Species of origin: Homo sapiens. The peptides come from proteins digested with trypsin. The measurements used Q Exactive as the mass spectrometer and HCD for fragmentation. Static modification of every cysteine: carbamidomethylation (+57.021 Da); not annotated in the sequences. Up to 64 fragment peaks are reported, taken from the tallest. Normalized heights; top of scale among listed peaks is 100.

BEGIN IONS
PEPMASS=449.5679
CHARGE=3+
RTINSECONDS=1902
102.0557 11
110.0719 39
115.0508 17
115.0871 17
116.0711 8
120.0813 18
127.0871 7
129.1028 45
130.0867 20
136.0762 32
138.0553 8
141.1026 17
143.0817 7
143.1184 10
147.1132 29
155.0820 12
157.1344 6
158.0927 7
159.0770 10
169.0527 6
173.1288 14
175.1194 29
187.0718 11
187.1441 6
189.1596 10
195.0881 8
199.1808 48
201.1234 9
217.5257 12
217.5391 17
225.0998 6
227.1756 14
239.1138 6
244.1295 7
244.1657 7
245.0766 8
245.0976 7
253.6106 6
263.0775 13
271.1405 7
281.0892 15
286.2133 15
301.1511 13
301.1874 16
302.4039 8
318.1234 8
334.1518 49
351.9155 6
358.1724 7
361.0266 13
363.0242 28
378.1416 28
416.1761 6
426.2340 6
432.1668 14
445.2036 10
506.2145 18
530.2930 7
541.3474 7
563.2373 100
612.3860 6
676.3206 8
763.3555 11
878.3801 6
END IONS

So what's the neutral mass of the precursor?
First m/z − 1.00728, then × 3: 1345.682 Da.

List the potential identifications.
LLK(+114.04)DSLGGNCR
Estimated probability: 0.99

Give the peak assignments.
158.0927 = y1-NH3+, 175.1194 = y1+, 199.1808 = a2+, 225.0998 = y3++, 227.1756 = b2+, 245.0976 = y4-NH3++, 253.6106 = y4++, 318.1234 = y2-NH3+, 432.1668 = y3-NH3+, 445.2036 = internal K(+114.04)DS, 506.2145 = y4+, 563.2373 = y5+, 676.3206 = y6+, 763.3555 = y7+, 878.3801 = y8+

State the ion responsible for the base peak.
The ion y5+ gives the peak at m/z 563.2373; it corresponds to the last 5 residues (GGNCR), charge 1+.

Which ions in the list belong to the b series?
b2.

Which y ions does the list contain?
y1, y3, y4, y5, y6, y7 and y8.

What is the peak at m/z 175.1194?
m/z 175.1194 is identified as y1+, representing the last residue (R), charge 1+.